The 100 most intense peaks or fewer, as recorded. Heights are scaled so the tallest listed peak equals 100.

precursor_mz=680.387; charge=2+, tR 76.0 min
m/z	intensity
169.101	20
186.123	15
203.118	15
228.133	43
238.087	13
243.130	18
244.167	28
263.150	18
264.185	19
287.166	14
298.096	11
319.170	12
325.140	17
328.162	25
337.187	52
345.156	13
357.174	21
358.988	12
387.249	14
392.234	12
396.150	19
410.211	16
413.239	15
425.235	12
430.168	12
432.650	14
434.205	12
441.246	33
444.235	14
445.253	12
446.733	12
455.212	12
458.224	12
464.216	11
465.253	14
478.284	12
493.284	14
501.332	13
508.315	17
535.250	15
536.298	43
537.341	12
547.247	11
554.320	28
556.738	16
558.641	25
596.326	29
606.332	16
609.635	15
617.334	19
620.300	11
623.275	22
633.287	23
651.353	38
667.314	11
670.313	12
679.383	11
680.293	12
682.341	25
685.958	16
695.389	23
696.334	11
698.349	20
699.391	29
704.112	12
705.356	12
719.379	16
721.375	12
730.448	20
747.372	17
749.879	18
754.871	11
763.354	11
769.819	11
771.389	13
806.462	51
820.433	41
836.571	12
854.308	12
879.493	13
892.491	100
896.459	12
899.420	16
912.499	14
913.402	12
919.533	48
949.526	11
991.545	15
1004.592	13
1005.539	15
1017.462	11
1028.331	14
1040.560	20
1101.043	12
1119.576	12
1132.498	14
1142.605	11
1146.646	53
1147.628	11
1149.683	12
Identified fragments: none made
Top candidate: no reliable match
Precursor neutral mass: 1358.759 Da

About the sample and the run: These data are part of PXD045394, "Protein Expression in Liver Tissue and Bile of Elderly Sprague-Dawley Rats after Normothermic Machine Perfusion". Sample organism: Rattus norvegicus. Liver tissue homogenized and lyophilized; bile after 6 h perfusion; FASP digestion and desalting; nanoHPLC (UltiMate 3000) coupled to ESI-QTOF Impact II; ProteinScape label-free quantification, emPAI for bile. The sample: strain: Sprague-Dawley; material: liver tissue. Digest: trypsin. The spectra were recorded on impact II.